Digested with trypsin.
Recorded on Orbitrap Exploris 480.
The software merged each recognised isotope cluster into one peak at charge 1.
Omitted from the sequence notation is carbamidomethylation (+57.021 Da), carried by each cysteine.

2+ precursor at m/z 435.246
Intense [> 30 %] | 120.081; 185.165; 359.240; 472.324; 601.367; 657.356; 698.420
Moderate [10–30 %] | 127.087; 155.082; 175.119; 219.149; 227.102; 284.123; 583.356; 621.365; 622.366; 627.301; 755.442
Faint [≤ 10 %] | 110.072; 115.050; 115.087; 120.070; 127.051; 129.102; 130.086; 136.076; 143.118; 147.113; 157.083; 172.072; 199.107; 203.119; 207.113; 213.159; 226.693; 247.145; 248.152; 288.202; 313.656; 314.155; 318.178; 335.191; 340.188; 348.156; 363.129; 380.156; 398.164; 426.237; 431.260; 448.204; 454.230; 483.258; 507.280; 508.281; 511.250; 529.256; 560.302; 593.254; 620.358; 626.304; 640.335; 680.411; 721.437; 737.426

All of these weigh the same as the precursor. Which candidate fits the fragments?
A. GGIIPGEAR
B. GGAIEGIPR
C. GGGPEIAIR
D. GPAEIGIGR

Candidate C: GGGPEIAIR. b and y ions matched: 3 for A, 3 for B, 11 for C and 2 for D.

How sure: 99%
Peak labels:
b2	115.050
GP-CO internal	127.087
GP internal	155.082
b3	172.072
y1	175.119
PE-CO internal	199.107
PE internal	227.102
GPE internal	284.123
y2	288.202
PEI internal	340.188
y3	359.240
b5-H2O	380.156
b5	398.164
p-H2O(2+)	426.237
y4	472.324
a6	483.258
b6	511.250
y5-H2O	583.356
y5	601.367
y6-H2O	680.411
y6	698.420
y7-H2O	737.426
y7	755.442